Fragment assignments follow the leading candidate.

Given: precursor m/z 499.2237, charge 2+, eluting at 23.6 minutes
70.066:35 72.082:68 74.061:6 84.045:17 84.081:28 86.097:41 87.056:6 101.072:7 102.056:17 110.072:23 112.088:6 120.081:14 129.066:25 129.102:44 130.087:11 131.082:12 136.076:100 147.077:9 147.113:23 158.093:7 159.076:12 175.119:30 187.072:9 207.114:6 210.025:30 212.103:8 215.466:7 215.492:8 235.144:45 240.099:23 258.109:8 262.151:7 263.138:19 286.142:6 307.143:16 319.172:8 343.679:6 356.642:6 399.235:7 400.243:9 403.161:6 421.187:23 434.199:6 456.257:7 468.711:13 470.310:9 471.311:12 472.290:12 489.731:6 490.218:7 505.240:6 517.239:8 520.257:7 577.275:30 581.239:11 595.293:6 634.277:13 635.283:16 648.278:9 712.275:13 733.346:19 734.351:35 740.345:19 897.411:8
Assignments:
imm V	72.082
imm E-H2O	84.045
imm K-NH3	84.081
imm N	87.056
imm Q	101.072
a1	102.056
y1-H2O	129.102
y1-NH3	130.087
imm Y	136.076
y1	147.113
b2-H2O	240.099
b2	258.109
y2	307.143
b3-H2O	403.161
y3	421.187
precursor-H2O++	490.218
y4	520.257
y5	577.275
y6	740.345
Interpretation: EQYGVNC(+57.02)K, high
Mods: carbamidomethylation on C7 | Elemental formula: C41H64N12O15S | Bond coverage: 6 of 7 | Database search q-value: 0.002 | Source protein: NosD copper-binding protein (Esi_0395_0016, D7G073) | Organism: Ectocarpus siliculosus | Observed mass: 996.433 Da | Residues the ladder does not order: E1-Q2
Likely interfering peptide: ADVM(+15.99)MDGSR, 2+, precursor 499.21. Ions: y1 175.119, b2 187.072, y2 262.151, b3 286.142, y3 319.172, y4 434.199, y6 712.275

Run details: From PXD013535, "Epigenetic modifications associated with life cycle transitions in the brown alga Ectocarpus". The sample analysed here came from Ectocarpus siliculosus. Experimental condition: strain: Ec32; material: histones from isolated nuclei; extract: acid-extracted histones, SDS-PAGE gel band, protease digest. The proteins were cleaved with trypsin. Setup: Q Exactive HF-X, HCD.